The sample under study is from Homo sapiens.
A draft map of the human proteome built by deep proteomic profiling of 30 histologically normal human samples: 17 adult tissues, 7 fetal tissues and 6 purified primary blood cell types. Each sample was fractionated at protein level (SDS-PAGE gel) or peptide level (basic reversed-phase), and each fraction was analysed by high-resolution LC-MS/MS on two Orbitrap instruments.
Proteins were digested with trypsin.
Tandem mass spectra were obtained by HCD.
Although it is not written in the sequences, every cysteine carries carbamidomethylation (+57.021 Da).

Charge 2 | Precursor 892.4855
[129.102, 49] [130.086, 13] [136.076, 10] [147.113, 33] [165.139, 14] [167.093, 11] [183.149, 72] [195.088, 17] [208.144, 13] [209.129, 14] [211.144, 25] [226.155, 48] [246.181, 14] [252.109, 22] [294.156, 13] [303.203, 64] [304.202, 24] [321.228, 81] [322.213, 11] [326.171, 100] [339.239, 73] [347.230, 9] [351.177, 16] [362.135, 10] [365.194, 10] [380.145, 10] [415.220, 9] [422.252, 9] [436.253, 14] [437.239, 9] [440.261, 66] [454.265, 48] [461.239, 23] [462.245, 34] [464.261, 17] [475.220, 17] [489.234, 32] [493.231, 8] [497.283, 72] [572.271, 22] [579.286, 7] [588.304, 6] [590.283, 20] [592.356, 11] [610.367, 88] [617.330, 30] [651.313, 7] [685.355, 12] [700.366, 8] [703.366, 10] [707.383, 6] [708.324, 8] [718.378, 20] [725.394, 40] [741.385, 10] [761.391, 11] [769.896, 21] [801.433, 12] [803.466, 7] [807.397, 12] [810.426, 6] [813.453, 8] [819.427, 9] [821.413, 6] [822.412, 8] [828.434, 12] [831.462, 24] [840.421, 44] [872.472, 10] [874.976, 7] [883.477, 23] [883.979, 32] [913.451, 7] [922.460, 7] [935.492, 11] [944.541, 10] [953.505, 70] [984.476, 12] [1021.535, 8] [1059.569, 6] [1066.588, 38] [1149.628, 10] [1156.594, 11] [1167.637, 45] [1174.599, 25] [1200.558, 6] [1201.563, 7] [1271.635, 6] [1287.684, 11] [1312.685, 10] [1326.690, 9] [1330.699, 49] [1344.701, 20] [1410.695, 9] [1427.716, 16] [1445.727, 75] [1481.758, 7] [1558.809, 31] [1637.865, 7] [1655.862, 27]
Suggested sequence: KPIDYTILDDIGHGVK
Match confidence: 0.99
Could also be: none close
Mods: none | Monoisotopic mass: 1782.9516 Da | Mass error: +2.7 ppm | Bond coverage: 15 of 15
Peak identities: 147.113: y1 | 246.181: y2 | 303.203: y3 | 440.261: y4 | 497.283: y5 | 610.367: y6 | 725.394: y7 | 840.421: y8 | 953.505: y9 | 1066.588: y10 | 1167.637: y11 | 1330.699: y12 | 1445.727: y13 | 1558.809: y14 | 1655.862: y15 | 828.434: y15 2+ | 226.155: b2 | 339.239: b3 | 454.265: b4 | 617.330: b5 | 718.378: b6 | 831.462: b7 | 944.541: b8 | 1059.569: b9 | 1174.599: b10 | 1287.684: b11 | 1344.701: b12 | 1481.758: b13 | 741.385: b13 2+ | 769.896: b14 2+ | 1637.865: b15 | 819.427: b15 2+ | 129.102: y1-H2O | 130.086: y1-NH3 | 422.252: y4-H2O | 707.383: y7-H2O | 822.412: y8-H2O | 935.492: y9-H2O | 1149.628: y11-H2O | 1312.685: y12-H2O | 1427.716: y13-H2O | 208.144: b2-H2O | 209.129: b2-NH3 | 321.228: b3-H2O | 322.213: b3-NH3 | 436.253: b4-H2O | 437.239: b4-NH3 | 700.366: b6-H2O | 813.453: b7-H2O | 464.261: b8-NH3 2+ | 1156.594: b10-H2O | 579.286: b10-NH3 2+ | 1326.690: b12-H2O | 810.426: b15-H2O 2+ | 803.466: a7 | 883.477: prec-H2O 2+ | 167.093: internal-GH-CO | 183.149: internal-PI-CO | 195.088: internal-GH | 211.144: internal-PI | 252.109: internal-GHG | 294.156: internal-HGV | 326.171: internal-PID | 351.177: internal-GHGV | 362.135: internal-DYT-H2O | 365.194: internal-IGHG | 380.145: internal-DYT | 489.234: internal-PIDY | 493.231: internal-IDYT | 590.283: internal-PIDYT | 703.366: internal-PIDYTI | 136.076: immonium Y | 883.979: prec-H2O 2+ 13C